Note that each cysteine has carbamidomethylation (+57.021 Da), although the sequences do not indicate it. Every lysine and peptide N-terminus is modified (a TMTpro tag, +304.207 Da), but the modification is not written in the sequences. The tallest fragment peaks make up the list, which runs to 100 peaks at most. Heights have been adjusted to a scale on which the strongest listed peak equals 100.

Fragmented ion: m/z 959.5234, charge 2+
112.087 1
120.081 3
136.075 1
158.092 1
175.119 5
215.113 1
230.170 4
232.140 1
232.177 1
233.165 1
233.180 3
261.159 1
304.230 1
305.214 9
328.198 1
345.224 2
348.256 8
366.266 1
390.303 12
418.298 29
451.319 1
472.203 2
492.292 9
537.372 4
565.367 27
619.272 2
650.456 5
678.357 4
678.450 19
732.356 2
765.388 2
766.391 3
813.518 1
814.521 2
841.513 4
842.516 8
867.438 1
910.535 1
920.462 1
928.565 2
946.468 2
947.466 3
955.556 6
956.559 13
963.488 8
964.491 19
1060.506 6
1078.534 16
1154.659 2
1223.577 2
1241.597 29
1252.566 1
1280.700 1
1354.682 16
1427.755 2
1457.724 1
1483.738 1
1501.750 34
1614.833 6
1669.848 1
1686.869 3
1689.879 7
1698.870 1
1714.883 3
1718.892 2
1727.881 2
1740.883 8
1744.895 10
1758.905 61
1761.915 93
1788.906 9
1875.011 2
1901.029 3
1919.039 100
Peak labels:
- 418.298: b1
- 565.367: b2
- 678.450: b3
- 390.303: a1
- 305.214: tag ion
- 492.292: y4
- 963.488: y9
- 955.556: b5
- 1060.506: y10-NH3
- 175.119: y1
- 650.456: a3
- 841.513: b4
- 537.372: a2
- 678.357: y6
- 120.081: Imm-F
- 472.203: internal PTSGE
- 619.272: internal PTSGEF
- 345.224: y3
- 946.468: y9-NH3
- 1223.577: y11-NH3
- 765.388: y7
- 232.140: y2
- 136.075: Imm-Y
- 328.198: y3-NH3
- 158.092: y1-NH3
- 215.113: y2-NH3
- 112.087: Imm-R-NH3
- 813.518: a4
Proposed peptide: LFIYNPTSGEFLGR, probability 99%
Modifications: only the fixed ones; Molecular formula: C84[13C]7H137N19[15N]2O24; Calculated monoisotopic mass: 1917.0321 Da; Precursor mass error: +0.1 ppm; Share of listed intensity explained: 25%; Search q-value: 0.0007; Precursor neutral mass: 1917.032 Da; Order not fixed by the main ion series: P6-T7, G9-E10

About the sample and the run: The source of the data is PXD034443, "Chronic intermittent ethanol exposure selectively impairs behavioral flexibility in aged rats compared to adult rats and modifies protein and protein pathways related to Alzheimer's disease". Material from Rattus norvegicus was analysed. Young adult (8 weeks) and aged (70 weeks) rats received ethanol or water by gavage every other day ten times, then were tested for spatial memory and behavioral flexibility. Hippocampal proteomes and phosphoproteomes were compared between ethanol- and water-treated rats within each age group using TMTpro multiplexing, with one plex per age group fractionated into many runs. Sample details: material: hippocampus; time: aged (70 weeks old at start); tmt mix: ethanol gavage and water gavage rats; fraction: 19. The sample was digested using trypsin. Data acquired on Q Exactive HF.